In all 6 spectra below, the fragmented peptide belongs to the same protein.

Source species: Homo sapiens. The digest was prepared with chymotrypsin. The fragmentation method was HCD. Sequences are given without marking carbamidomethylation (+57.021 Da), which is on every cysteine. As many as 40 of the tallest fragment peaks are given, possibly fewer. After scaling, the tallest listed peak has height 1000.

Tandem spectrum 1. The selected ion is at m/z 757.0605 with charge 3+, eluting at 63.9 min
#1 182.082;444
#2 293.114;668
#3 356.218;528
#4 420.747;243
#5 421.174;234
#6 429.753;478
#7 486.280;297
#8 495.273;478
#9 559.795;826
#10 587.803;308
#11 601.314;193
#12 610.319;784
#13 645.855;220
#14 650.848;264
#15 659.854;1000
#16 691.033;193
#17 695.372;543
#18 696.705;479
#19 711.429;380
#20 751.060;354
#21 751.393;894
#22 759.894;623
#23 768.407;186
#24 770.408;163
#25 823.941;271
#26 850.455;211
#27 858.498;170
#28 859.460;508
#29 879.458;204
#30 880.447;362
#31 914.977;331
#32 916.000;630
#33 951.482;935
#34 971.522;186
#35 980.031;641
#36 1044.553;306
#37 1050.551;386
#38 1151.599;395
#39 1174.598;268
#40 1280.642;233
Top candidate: SRKNPKFMETVAEKALQEY [secure, 99%]
Assignments: {"182.082": "y1", "880.447": "y7", "951.482": "y8", "1050.551": "y9", "1151.599": "y10", "1280.642": "y11", "486.280": "b4", "711.429": "b6", "356.218": "b6^2", "858.498": "b7", "429.753": "b7^2", "495.273": "b8^2", "559.795": "b9^2", "610.319": "b10^2", "659.854": "b11^2", "695.372": "b12^2", "759.894": "b13^2", "823.941": "b14^2", "859.460": "b15^2", "916.000": "b16^2", "980.031": "b17^2", "1044.553": "b18^2", "293.114": "y2-H2O", "421.174": "y3-H2O", "420.747": "b7-H2O^2", "971.522": "b8-H2O", "601.314": "b10-H2O^2", "650.848": "b11-H2O^2", "850.455": "b15-H2O^2", "751.060": "p-H2O^3", "751.393": "p-H2O^3+i"}

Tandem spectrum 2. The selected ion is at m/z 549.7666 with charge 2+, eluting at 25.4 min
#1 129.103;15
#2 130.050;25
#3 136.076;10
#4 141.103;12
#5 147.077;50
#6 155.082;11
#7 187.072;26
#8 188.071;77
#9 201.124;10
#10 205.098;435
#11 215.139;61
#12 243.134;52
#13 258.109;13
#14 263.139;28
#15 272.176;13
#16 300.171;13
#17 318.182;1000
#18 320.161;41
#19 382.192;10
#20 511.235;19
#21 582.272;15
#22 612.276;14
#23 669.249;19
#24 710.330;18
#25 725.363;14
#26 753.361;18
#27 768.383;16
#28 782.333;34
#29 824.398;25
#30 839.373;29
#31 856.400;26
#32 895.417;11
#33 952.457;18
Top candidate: LEMIHEAQQ [secure, 99%]
Assignments: {"147.077": "y1", "612.276": "y5", "725.363": "y6", "856.400": "y7", "243.134": "b2", "753.361": "b6", "824.398": "b7", "952.457": "b8", "130.050": "y1-NH3", "258.109": "y2-NH3", "839.373": "y7-NH3", "215.139": "a2"}

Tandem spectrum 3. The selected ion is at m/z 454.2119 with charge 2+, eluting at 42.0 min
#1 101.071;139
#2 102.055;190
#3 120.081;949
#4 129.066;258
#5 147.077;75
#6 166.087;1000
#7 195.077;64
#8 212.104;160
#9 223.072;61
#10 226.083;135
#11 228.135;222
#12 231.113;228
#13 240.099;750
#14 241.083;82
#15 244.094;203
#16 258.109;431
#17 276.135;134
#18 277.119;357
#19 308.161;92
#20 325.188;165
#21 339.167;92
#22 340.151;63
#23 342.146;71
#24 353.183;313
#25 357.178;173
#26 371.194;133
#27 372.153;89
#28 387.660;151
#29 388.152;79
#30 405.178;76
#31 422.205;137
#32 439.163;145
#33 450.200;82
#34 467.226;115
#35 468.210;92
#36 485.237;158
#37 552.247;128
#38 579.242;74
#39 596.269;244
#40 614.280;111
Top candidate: EQLNEQF [secure, 99%]
Assignments: {"166.087": "y1", "258.109": "b2", "371.194": "b3", "485.237": "b4", "614.280": "b5", "276.135": "y2-H2O", "277.119": "y2-NH3", "405.178": "y3-H2O", "240.099": "b2-H2O", "241.083": "b2-NH3", "353.183": "b3-H2O", "467.226": "b4-H2O", "468.210": "b4-NH3", "596.269": "b5-H2O", "102.055": "a1", "226.083": "int. NE-H2O", "228.135": "int. LN", "244.094": "int. NE", "339.167": "int. LNE-H2O", "357.178": "int. LNE", "372.153": "int. NEQ", "101.071": "imm. Q", "120.081": "imm. F"}

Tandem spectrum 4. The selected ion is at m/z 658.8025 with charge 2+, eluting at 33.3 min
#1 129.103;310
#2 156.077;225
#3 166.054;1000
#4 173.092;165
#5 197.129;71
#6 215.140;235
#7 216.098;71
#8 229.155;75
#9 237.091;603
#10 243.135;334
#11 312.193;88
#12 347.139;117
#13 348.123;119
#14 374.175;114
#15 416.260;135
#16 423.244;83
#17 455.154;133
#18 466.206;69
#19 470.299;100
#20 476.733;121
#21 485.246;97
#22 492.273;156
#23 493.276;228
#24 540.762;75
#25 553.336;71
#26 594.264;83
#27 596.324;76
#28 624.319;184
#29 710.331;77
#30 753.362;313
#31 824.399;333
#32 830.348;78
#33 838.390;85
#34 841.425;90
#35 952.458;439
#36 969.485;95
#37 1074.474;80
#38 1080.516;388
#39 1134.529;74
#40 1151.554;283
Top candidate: LEMIHEAQQAM(ox) [secure, 99%]
Assignments: {"166.054": "y1", "237.091": "y2", "830.348": "y7", "1074.474": "y9", "243.135": "b2", "374.175": "b3", "624.319": "b5", "753.362": "b6", "824.399": "b7", "952.458": "b8", "476.733": "b8^2", "1080.516": "b9", "540.762": "b9^2", "1151.554": "b10", "173.092": "y2-CH4SO", "347.139": "y3-H2O", "348.123": "y3-NH3", "1134.529": "b10-NH3", "215.140": "a2", "596.324": "a5", "466.206": "int. HEAQ"}

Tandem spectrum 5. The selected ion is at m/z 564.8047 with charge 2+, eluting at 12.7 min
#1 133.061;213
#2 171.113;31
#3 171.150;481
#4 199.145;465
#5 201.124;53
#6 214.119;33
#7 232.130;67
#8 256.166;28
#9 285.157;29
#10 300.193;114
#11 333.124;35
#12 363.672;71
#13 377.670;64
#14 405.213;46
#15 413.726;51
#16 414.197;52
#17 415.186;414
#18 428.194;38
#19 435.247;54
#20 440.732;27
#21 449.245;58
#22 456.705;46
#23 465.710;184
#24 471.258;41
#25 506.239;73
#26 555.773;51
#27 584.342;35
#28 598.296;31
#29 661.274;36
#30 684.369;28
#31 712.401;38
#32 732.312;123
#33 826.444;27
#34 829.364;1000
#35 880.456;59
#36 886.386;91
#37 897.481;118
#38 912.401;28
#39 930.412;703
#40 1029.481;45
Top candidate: VNKEIQNAVN [secure, 99%]
Assignments: {"133.061": "y1", "232.130": "y2", "214.119": "b2", "471.258": "b4", "584.342": "b5", "712.401": "b6", "826.444": "b7", "413.726": "b7^2", "897.481": "b8", "449.245": "b8^2", "285.157": "y3-H2O", "405.213": "b7-NH3^2", "880.456": "b8-NH3", "440.732": "b8-NH3^2"}

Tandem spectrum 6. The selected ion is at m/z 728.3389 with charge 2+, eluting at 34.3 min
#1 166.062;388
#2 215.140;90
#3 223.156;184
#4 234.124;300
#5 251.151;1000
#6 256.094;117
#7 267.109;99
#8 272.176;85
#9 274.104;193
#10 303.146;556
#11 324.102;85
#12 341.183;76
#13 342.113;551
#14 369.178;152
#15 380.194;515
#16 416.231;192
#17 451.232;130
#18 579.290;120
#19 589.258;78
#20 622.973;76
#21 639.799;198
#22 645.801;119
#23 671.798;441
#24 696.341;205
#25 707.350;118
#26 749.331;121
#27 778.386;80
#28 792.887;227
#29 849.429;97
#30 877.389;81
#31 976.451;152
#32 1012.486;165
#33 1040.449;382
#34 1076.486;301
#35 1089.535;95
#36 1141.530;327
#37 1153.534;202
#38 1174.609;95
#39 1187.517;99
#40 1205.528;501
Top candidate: IHEAQQAM(ox)DIHF [secure, 99%]
Assignments: {"303.146": "y2", "416.231": "y3", "749.331": "y6", "877.389": "y7", "1076.486": "y9", "1205.528": "y10", "671.798": "y11^2", "251.151": "b2", "380.194": "b3", "451.232": "b4", "579.290": "b5", "707.350": "b6", "778.386": "b7", "1040.449": "b9", "1153.534": "b10", "645.801": "b11^2", "1012.486": "y9-CH4SO", "1141.530": "y10-CH4SO", "1187.517": "y10-H2O", "639.799": "y11-CH4SO^2", "976.451": "b9-CH4SO", "1089.535": "b10-CH4SO", "223.156": "a2", "696.341": "p-CH4SO^2", "267.109": "int. HE"}

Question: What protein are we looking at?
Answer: Clusterin (CLU, P10909).

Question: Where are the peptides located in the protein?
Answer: VNKEIQNAVN (42-51), LEMIHEAQQ (248-256), LEMIHEAQQAM (248-258), IHEAQQAMDIHF (251-262), EQLNEQF (360-366), SRKNPKFMETVAEKALQEY (424-442).

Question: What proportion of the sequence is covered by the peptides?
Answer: They cover 51 of 449 residues (11%).